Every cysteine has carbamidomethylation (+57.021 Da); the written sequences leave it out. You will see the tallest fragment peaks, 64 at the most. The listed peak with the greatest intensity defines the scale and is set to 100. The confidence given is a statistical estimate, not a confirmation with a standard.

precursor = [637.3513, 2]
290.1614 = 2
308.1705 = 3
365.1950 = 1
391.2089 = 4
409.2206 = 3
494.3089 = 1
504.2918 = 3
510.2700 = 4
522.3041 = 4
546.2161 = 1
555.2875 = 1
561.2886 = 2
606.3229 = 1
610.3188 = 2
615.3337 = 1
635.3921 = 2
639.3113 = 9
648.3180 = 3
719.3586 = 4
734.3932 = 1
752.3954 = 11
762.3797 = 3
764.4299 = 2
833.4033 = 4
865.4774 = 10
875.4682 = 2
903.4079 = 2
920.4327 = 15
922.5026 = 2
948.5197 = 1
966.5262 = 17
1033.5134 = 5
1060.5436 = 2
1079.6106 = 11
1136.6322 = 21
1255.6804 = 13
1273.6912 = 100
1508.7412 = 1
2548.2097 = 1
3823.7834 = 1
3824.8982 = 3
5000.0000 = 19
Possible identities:
#1 HGLTLIETAYR	99%
Modified residues: none
Chemical formula: C57H92N16O17
Theoretical neutral mass: 1272.6826 Da
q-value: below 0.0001
Stretches of unproven order: A9-R11
Peak labels:
290.1614 = 2 <b3-H2O>
308.1705 = 3 <b3>
365.1950 = 1 <?>
391.2089 = 4 <b4-H2O>
409.2206 = 3 <b4>
494.3089 = 1 <a5>
504.2918 = 3 <b5-H2O>
510.2700 = 4 <y4>
522.3041 = 4 <b5>
546.2161 = 1 <?>
555.2875 = 1 <?>
561.2886 = 2 <?>
606.3229 = 1 <?>
610.3188 = 2 <?>
615.3337 = 1 <?>
635.3921 = 2 <b6>
639.3113 = 9 <y5>
648.3180 = 3 <?>
719.3586 = 4 <?>
734.3932 = 1 <?>
752.3954 = 11 <y6>
762.3797 = 3 <?>
764.4299 = 2 <b7>
833.4033 = 4 <?>
865.4774 = 10 <b8>
875.4682 = 2 <?>
903.4079 = 2 <?>
920.4327 = 15 <?>
922.5026 = 2 <?>
948.5197 = 1 <y8-H2O>
966.5262 = 17 <y8>
1033.5134 = 5 <?>
1060.5436 = 2 <?>
1079.6106 = 11 <y9>
1136.6322 = 21 <y10>
1255.6804 = 13 <?>
1273.6912 = 100 <prec>
1508.7412 = 1 <?>
2548.2097 = 1 <?>
3823.7834 = 1 <?>
3824.8982 = 3 <?>
5000.0000 = 19 <?>

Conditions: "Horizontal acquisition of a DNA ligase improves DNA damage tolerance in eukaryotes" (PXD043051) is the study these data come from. Taxon: Adineta vaga. Conditions of this sample: material: whole animal soluble protein extract. Digestion: trypsin. The instrument used was timsTOF Pro.